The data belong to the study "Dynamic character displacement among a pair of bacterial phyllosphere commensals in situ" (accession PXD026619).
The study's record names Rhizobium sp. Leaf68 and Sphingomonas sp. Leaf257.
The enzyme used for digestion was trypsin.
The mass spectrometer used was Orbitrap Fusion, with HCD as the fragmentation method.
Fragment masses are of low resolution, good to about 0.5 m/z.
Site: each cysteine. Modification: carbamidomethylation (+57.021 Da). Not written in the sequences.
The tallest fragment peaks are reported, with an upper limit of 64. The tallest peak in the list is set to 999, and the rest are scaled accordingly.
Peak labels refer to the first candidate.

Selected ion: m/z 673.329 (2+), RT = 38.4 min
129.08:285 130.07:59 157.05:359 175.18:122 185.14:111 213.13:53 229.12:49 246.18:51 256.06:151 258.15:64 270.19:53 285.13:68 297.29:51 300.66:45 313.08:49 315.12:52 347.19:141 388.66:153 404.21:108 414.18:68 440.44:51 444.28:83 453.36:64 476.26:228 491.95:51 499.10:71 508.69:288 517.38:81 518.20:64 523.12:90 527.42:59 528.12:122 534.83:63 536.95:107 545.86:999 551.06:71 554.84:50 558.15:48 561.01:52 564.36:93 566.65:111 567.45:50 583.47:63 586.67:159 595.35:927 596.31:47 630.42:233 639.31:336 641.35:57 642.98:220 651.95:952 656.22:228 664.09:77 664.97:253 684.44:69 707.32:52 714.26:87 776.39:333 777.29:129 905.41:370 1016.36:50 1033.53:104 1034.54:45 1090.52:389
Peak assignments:
- 129.08: a1
- 157.05: b1
- 175.18: y1
- 229.12: y2-NH3
- 246.18: y2
- 256.06: b2
- 285.13: a3
- 313.08: b3
- 347.19: y3
- 388.66: y6²⁺
- 444.28: y7-H2O²⁺
- 453.36: y7²⁺
- 476.26: y4
- 517.38: y8²⁺
- 536.95: y9-H2O²⁺
- 545.86: y9²⁺
- 595.35: y10²⁺
- 639.31: y5
- 707.32: b6
- 776.39: y6
- 777.29: y6 13C
- 905.41: y7
- 1016.36: y8-NH3
- 1033.53: y8
- 1034.54: y8 13C
- 1090.52: y9
Suggested sequence: (carb)-IVGQEHYETAR, 0.85
Modified residues: carbamylation on the N-terminus
Chemical formula: C57H88N18O20
Theoretical neutral mass: 1344.6422 Da
Share of listed intensity explained: 56%
Bonds covered: 10 of 10
From protein: ATP synthase subunit beta (atpD, A0A147J474)
Position in protein: 375-385
Observed mass: 1344.643 Da
Order not fixed by the main ion series: none